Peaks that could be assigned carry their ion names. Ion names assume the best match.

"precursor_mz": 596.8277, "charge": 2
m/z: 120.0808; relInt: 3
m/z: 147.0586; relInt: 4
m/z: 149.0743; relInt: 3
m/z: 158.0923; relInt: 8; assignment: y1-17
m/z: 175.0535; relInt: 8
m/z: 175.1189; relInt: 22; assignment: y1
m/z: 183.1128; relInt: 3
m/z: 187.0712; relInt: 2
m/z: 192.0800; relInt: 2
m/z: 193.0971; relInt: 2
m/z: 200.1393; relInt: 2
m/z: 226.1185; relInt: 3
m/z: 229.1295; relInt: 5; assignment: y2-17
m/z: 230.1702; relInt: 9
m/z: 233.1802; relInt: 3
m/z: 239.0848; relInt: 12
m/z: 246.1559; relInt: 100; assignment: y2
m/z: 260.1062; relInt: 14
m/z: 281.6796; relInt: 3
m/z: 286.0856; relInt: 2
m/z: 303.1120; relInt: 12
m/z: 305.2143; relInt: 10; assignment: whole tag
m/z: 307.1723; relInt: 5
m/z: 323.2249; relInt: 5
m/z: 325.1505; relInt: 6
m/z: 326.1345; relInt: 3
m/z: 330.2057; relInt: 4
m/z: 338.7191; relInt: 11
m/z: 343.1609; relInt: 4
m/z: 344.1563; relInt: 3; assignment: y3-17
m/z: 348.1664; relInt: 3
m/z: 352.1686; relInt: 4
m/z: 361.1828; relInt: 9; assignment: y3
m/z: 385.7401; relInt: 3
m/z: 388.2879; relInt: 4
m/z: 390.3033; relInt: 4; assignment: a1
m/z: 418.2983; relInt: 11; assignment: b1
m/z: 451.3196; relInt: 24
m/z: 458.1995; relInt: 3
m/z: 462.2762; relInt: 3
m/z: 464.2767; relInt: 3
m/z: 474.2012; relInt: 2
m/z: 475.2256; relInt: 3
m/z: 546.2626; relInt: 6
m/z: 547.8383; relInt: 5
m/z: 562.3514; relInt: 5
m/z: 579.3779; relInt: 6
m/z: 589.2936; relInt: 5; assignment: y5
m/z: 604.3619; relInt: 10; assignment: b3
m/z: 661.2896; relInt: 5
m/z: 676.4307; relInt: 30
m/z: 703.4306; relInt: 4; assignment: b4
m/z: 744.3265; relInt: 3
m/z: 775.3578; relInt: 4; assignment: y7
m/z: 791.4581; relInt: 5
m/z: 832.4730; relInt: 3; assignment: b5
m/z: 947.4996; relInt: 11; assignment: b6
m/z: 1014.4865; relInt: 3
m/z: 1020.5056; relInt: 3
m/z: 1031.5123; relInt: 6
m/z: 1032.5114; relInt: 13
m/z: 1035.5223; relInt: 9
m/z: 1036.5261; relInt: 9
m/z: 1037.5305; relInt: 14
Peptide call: (tmtpro)-LGEVEDAR
Conf.: 99%
Molecular formula: C44[13C]7H86N12[15N]2O18
Calculated mass: 1191.6420 Da
Matched intensity: 41%
Cleavages seen: 6 of 7
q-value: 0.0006
Organism: Rattus norvegicus
Neutral mass: 1191.641 Da
Order not shown by the fragments: G2-E3

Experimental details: This sample is of Rattus norvegicus origin. The sample: material: whole brain. The enzyme used for digestion was trypsin. MS instrument: Orbitrap Fusion | fragmentation: HCD.